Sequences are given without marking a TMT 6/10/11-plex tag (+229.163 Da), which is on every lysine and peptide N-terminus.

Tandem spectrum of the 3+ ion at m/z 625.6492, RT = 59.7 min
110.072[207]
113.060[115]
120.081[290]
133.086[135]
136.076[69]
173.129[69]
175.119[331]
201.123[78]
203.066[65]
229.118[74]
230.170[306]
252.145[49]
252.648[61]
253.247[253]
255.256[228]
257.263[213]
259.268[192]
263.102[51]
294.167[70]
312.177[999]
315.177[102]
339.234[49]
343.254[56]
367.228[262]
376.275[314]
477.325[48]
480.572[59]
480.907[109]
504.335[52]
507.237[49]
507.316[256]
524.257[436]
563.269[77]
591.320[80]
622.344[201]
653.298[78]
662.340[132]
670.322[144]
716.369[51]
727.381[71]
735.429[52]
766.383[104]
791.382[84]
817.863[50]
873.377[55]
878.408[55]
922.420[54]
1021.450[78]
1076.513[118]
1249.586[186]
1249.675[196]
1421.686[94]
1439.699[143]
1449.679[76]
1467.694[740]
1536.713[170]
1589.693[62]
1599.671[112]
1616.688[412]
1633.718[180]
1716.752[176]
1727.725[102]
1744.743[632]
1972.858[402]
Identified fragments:
376.275: y1 +K
507.316: y2 +M
622.344: y3 +D
735.429: y4 +I
563.269: b3 +M[Oxidation]EG
662.340: b4 +V
791.382: b5 +E
878.408: b6 +S
727.381: b5-CH4SO
1076.513: b8-CH4SO
120.081: imm F
230.170: tag ion
Peptide call: M[Oxidation]EGVESFDIDMK (very likely)
Elemental formula: C75[13C]8H133N15[15N]2O27S2; Theoretical neutral mass: 1873.9207 Da; Mass error: +2.7 ppm; Matched intensity: 18%

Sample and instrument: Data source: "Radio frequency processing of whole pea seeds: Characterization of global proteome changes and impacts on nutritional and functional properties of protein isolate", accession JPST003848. The origin of the sample is Lathyrus oleraceus subsp. oleraceus. Sample conditions: material: seed protein isolate. The peptides come from proteins digested with trypsin. The instrument was Q Exactive.